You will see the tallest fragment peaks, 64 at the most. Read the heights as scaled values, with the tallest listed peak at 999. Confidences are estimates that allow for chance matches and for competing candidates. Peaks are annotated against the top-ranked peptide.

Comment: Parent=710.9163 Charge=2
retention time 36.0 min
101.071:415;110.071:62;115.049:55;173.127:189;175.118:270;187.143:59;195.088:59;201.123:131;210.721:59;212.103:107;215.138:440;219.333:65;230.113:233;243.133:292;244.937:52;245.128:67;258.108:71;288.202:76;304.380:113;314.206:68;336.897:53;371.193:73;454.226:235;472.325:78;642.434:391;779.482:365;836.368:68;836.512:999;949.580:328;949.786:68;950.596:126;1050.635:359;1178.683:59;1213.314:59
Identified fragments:
175.118 → y1 +R
288.202 → y2 +L
472.325 → y4 +AI
642.434 → y6 +GL
779.482 → y7 +H
836.512 → y8 +G
949.580 → y9 +I
1050.635 → y10 +T
1178.683 → y11 +Q
243.133 → b2 +IE
371.193 → b3 +Q
454.226 → b4-H2O
215.138 → a2
195.088 → internal-GH
212.103 → internal-QT-H2O
230.113 → internal-QT
258.108 → internal-EQ
101.071 → imm Q
110.071 → imm H
Hits:
- IEQTIGHGLAILR | 50%
- IEQTLGHGLAILR | 50%
I/L variants: identical fragment masses.
Precursor neutral mass: 1419.818 Da

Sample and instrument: Taxonomy: Prorocentrum donghaiense. Recorded for this sample: material: cells (field phytoplankton); setting: coastal sea, dinoflagellate bloom area; extract: tryptic peptides, high-pH reversed-phase fraction. Enzyme used for proteolysis: trypsin. The spectra come from Q Exactive HF, and fragmentation was by HCD.